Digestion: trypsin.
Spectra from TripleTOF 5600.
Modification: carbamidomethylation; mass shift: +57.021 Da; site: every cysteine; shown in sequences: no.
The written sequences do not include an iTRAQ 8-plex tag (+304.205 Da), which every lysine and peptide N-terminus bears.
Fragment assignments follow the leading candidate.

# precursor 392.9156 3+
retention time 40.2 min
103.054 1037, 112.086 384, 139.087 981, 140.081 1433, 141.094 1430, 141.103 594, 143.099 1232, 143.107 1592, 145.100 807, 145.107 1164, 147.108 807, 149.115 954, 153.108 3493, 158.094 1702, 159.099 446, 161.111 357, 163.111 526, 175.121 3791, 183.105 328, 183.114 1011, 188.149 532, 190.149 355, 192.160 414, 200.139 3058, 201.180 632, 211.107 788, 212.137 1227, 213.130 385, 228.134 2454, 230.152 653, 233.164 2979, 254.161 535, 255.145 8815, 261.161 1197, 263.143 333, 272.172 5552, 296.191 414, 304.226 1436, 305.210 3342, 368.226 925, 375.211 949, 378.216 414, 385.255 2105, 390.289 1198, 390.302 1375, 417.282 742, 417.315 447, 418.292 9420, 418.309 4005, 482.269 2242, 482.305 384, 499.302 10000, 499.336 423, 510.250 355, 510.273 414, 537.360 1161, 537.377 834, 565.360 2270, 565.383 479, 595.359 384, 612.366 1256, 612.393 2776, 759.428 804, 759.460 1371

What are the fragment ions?
175.121	y1+ +R
272.172	y2+ +P
385.255	y3+ +L
499.302	y4+ +N
612.393	y5+ +I
759.460	y6+ +F
418.292	b1+ +I
565.360	b2+ +F
158.094	y1-NH3+
254.161	y2-H2O+
255.145	y2-NH3+
368.226	y3-NH3+
482.269	y4-NH3+
595.359	y5-NH3+
390.302	a1+
537.377	a2+
200.139	internal IN-CO
228.134	internal IN
233.164	internal FI-CO
261.161	internal FI
159.099	y1-NH3+ isotope

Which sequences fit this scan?
IFINLPR [99%]